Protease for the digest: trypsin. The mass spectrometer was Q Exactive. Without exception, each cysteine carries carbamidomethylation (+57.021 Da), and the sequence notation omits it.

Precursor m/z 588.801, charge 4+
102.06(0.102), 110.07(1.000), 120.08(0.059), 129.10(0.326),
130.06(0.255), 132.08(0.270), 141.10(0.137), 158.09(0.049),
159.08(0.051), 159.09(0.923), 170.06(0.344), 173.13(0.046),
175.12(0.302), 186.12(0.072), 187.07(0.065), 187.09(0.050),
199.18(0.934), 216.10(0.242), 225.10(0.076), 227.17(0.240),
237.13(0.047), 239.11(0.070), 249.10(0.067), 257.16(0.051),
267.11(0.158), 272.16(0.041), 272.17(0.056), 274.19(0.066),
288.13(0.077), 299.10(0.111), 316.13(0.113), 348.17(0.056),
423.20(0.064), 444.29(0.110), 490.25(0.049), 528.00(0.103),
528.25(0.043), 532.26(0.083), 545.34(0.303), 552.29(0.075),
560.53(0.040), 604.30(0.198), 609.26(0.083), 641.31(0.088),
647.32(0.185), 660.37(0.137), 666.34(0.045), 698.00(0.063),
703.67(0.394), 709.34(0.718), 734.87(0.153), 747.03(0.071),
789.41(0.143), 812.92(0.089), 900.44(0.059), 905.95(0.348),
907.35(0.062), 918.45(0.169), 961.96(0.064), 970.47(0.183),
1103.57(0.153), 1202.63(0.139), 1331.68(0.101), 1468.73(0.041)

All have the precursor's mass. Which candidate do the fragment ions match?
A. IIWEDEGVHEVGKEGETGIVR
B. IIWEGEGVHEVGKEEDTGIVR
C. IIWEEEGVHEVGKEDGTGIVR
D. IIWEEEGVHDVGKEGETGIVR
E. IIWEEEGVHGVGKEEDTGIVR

IIWEGEGVHEVGKEEDTGIVR, candidate B.

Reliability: confident, 99%
Marked peaks: {"102.06": "imm(E)", "110.07": "imm(H)", "158.09": "y1-NH3", "159.08": "TG internal", "159.09": "imm(W)", "175.12": "y1", "186.12": "GK internal", "187.07": "EG internal", "199.18": "a2", "227.17": "b2", "237.13": "VH internal", "239.11": "HE-CO internal", "249.10": "HE-H2O internal", "257.16": "y2-NH3", "267.11": "HE internal", "272.16": "TGI internal", "274.19": "y2", "288.13": "WE-CO internal", "316.13": "WE internal", "423.20": "EGVH internal", "444.29": "y4", "490.25": "y13+++", "532.26": "y19++++", "545.34": "y5", "552.29": "y10++", "560.53": "y20++++", "604.30": "y17+++", "647.32": "y18+++", "660.37": "y6", "666.34": "y12++", "709.34": "y19+++", "734.87": "y13++", "747.03": "y20+++", "789.41": "y7", "812.92": "y15++", "900.44": "y8-H2O", "905.95": "y17++", "918.45": "y8", "961.96": "y18-NH3++", "970.47": "y18++", "1103.57": "y10", "1202.63": "y11", "1331.68": "y12", "1468.73": "y13"}